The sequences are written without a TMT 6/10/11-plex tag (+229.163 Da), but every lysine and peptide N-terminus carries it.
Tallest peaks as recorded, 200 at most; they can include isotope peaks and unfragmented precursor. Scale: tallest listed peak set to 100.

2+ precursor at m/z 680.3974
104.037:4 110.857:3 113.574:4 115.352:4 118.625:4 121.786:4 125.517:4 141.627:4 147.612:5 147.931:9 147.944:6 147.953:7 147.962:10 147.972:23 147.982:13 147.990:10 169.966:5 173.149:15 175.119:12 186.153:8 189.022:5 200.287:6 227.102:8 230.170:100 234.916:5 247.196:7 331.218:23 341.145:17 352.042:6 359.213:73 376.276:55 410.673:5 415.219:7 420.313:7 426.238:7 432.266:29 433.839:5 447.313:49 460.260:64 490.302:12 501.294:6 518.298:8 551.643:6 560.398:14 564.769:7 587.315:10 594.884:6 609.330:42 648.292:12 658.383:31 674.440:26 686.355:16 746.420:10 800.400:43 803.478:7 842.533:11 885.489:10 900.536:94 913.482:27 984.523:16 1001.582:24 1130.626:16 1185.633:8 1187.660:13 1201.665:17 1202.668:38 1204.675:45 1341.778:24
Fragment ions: 376.276 (y1+), 447.313 (y2+), 560.398 (y3+), 674.440 (y4+), 803.478 (y5+), 900.536 (y6+), 1001.582 (y7+), 501.294 (y7++), 359.213 (b1+), 460.260 (b2+), 686.355 (b4+), 800.400 (b5+), 913.482 (b6+), 984.523 (b7+), 331.218 (a1+), 432.266 (a2+), 885.489 (a6+), 227.102 (internal PE), 341.145 (internal PEN), 230.170 (tag ion)
Call: ETPENIAK
Estimated confidence: 0.99
PTMs: only the fixed ones
Monoisotopic mass: 1358.7811 Da
Error: -0.6 ppm
Intensity explained: 57%
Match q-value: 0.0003
Neutral mass: 1358.780 Da
Order taken from the database: none

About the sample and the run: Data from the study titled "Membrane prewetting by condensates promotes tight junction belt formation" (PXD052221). Sampled organism(s): Canis lupus familiaris. Conditions of this sample: strain: MDCK-II. Digest: trypsin. The instrument in this experiment was Orbitrap Fusion Lumos.